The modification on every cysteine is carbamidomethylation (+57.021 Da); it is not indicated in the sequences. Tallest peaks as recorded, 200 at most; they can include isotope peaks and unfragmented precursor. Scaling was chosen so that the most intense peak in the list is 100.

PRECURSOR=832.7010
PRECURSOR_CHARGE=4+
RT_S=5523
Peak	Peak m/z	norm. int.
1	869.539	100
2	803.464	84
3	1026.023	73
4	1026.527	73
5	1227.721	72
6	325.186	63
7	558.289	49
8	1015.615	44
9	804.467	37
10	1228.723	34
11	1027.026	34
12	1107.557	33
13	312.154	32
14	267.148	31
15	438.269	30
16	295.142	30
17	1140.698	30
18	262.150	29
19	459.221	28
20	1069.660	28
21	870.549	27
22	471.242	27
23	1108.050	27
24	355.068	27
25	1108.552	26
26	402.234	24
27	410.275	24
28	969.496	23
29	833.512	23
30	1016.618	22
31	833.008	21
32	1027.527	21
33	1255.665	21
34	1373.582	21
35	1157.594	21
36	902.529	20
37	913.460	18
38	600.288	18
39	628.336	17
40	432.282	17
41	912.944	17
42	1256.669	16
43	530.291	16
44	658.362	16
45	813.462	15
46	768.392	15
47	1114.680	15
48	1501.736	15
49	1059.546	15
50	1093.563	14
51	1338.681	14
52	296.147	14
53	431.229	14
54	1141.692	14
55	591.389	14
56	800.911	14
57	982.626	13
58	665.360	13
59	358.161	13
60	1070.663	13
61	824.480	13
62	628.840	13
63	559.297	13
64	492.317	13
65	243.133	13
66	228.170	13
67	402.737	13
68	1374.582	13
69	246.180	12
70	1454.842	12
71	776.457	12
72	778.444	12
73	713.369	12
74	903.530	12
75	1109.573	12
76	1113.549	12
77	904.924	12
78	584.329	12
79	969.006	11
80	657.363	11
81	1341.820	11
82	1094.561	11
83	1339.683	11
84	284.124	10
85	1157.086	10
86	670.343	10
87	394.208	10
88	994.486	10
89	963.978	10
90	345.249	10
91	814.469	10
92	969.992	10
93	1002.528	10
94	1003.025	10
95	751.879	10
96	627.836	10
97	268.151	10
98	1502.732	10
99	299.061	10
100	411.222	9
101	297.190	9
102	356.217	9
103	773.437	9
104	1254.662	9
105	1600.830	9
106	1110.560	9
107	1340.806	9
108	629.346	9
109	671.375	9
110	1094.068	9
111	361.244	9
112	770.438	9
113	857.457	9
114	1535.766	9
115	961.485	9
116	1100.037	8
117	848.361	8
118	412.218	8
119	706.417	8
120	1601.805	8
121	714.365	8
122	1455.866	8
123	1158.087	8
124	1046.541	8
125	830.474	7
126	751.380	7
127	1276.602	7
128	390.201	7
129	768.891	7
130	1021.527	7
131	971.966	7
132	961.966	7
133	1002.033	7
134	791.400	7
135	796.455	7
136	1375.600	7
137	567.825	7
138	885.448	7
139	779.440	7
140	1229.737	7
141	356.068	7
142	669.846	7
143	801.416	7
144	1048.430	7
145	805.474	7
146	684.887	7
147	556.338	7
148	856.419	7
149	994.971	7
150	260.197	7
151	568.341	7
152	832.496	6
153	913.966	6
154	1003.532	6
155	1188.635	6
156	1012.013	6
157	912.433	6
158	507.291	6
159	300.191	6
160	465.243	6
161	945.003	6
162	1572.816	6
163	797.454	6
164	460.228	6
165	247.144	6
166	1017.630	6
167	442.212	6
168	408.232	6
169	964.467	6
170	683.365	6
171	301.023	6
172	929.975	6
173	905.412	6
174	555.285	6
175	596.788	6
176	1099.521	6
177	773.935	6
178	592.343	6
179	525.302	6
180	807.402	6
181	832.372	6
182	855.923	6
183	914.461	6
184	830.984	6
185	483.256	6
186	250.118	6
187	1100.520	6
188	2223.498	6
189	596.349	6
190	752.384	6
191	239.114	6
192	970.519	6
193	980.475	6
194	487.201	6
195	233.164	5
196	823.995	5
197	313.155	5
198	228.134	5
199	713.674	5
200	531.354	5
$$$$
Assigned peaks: y2+ = 246.180; y3+ = 345.249; y4+ = 492.317; y5+ = 591.389; y6+ = 706.417; y7+ = 803.464; y7++ = 402.234; y8+ = 902.529; y9+ = 1015.615; y10+ = 1114.680; b3+ = 356.217; b4+ = 471.242; b5+ = 584.329; b6+ = 713.369; b17++ = 969.006; b18++ = 1026.023; b19++ = 1107.557; b20++ = 1157.086; y2-H2O+ = 228.170; b22-NH3++ = 1254.662; internal-VPD = 312.154; internal-IED = 358.161; internal-PGRP = 408.232; internal-VPDV = 411.222; internal-PDVF = 459.221; internal-EDLE = 487.201; internal-PDVFV = 558.289; internal-VPD M+1 = 313.155; y7++ M+1 = 402.737; internal-PDVF M+1 = 460.228; internal-PDVFV M+1 = 559.297; y7+ M+1 = 804.467; y7+ M+2 = 805.474; y8+ M+1 = 903.530; y9+ M+1 = 1016.618; y9+ M+2 = 1017.630; b18++ M+1 = 1026.527; b18++ M+2 = 1027.026; b18++ M+3 = 1027.527; b19++ M+1 = 1108.050; b19++ M+2 = 1108.552; b20++ M+1 = 1157.594; b20++ M+2 = 1158.087
Match: IIEDLEPKPGRPFTNTQNYVIVPDVFVVK
Confidence: secure, 99%
Molecular formula: C155H243N37O44
Calculated mass: 3326.7915 Da
Explained intensity: 33%
Backbone bonds with an ion: 15 of 28
Source protein: RNA polymerase, sigma-54 (Sigma N) factor (rpoN, A0A0K2G9L8)
Organism: Nitrospira moscoviensis
Neutral mass: 3326.775 Da
Residues whose order the peaks leave open: I1-E3, P7-Q17, V28-K29
Apparently also in the isolation window: LPNISASIPQLVATIK (2+), giving y2+ = 260.197; b3+ = 325.186; y3+ = 361.244; y4+ = 432.282; b4+ = 438.269; b5+ = 525.302; b7+ = 683.365; b8+ = 796.455; y8+ = 869.539; y9+ = 982.626; y10+ = 1069.660; y11+ = 1140.698; y12+ = 1227.721; y13+ = 1340.806; y14+ = 1454.842

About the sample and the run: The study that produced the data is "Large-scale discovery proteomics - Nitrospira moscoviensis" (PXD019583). This sample is of Nitrospira moscoviensis origin. Sample conditions: run type: fraction series; strain: M-1; genome: NZ_CP011801.1; material: cells; medium: NOB mineral salts medium with nitrite; setting: membrane bioreactor, steady state; extract: soluble protein fraction, high pH reversed-phase fractionated; fraction: high pH fraction 8. Protein cleavage by trypsin. Spectra from Q Exactive.